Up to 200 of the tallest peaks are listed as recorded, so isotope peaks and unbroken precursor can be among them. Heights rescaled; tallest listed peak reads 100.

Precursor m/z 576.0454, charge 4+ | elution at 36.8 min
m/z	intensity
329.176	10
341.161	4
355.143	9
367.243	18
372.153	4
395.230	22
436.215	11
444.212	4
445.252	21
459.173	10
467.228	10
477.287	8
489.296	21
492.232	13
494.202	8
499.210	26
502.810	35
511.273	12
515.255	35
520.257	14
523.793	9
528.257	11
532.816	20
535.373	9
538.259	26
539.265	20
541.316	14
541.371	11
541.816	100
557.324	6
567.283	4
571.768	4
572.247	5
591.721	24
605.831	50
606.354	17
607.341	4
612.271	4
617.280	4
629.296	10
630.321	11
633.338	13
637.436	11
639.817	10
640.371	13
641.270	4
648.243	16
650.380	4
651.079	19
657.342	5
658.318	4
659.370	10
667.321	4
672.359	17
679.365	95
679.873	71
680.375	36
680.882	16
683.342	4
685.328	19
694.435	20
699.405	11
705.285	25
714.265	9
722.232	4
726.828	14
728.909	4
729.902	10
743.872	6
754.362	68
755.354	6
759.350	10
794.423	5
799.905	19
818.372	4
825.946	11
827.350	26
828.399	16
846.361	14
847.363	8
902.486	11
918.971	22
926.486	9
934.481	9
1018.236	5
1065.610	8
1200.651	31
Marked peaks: y8++ 477.287; y9++ 541.316; y10++ 605.831; y11++ 679.365; y12++ 728.909; b4 467.228; b5 538.259; b6 685.328; y6-NH3 694.435; y13-H2O++ 799.905; b5-H2O 520.257; b6-H2O 667.321; b7-H2O 827.350; int PLR 367.243; int EQN 372.153; y11++ isotope 679.873; y11++ 2nd isotope 680.375; y11++ 3rd isotope 680.882
Top candidate: TLHDAFC[+57.0215]VFEQNQGLPLRR
Est. probability: 90%
PTMs: carbamidomethylation on C7 | Calculated mass: 2300.1484 Da | Precursor mass error: +1.8 ppm | Bonds covered: 8 of 18 | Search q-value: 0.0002 | Measured neutral mass: 2300.152 Da

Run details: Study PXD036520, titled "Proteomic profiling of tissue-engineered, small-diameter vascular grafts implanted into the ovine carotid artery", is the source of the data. The analysed material came from Ovis aries. Proteomic profiling of biodegradable small-diameter tissue-engineered vascular grafts explanted from the sheep carotid artery after long-term implantation, to find molecular signatures of graft remodelling or failure. Grafts are compared with intact contralateral carotid arteries from the same animals. Cleaved with trypsin. MS instrument: timsTOF Pro.